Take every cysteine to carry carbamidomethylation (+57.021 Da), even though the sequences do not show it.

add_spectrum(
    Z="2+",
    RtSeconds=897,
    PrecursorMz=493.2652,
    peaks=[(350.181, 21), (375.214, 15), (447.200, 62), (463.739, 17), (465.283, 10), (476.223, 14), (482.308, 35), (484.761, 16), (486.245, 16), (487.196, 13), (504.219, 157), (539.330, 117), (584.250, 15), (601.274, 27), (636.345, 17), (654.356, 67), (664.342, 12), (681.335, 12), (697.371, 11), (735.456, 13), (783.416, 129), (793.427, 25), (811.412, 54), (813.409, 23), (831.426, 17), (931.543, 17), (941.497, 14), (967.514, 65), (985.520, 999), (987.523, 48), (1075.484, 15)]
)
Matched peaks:
  447.200 b3
  465.283 y4-NH3
  476.223 a4
  482.308 y4
  487.196 b4-NH3
  504.219 b4
  539.330 y5
  584.250 b5-NH3
  601.274 b5
  636.345 y6-H2O
  654.356 y6
  783.416 a7
  793.427 y7-NH3
  811.412 b7
  985.520 parent
Candidate sequences:
1) [+27.9949]-FRDGPPLR	medium

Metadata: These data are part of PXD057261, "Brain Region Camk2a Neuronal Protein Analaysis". Biological source: Mus musculus. Conditions of this sample: extract: BONCAT-labelled protein enrichment (DBCO beads). Protease: trypsin. The peptides were measured on timsTOF Pro.